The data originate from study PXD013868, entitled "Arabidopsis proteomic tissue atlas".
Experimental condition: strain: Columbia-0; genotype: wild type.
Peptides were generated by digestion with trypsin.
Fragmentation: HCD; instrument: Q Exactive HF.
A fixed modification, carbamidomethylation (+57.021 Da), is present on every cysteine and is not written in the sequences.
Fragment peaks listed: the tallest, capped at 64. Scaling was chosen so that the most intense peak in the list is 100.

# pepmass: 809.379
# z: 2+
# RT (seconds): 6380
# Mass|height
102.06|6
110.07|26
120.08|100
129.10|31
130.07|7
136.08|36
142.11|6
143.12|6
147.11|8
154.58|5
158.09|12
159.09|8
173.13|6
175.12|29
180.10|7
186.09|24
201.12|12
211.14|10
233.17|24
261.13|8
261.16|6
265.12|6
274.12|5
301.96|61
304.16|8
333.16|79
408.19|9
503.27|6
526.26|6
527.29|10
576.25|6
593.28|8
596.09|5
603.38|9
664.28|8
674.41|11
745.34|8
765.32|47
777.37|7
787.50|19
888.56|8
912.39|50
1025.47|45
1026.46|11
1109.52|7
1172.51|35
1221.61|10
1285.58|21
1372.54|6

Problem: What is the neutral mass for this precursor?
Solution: A neutral mass of 1616.743 Da follows from (m/z − 1.00728) × 2.

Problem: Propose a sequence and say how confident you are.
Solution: NAFLM[Oxidation]LFTCAEER (strong, 90%)

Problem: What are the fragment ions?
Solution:
102.06: imm(E)
120.08: imm(F)
158.09: a2
175.12: y1
186.09: b2
233.17: internal FL-CO
261.13: internal LM[Oxidation]
261.16: internal FL
304.16: y2
333.16: b3
576.25: b5-NH3
664.28: y5
765.32: y6
777.37: precursor-CH4SO^2+
912.39: y7
1025.47: y8
1172.51: y9

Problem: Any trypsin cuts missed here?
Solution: No site was missed.

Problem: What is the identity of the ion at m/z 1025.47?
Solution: m/z 1025.47: y8, the last 8 residues (LFTCAEER), charge 1+.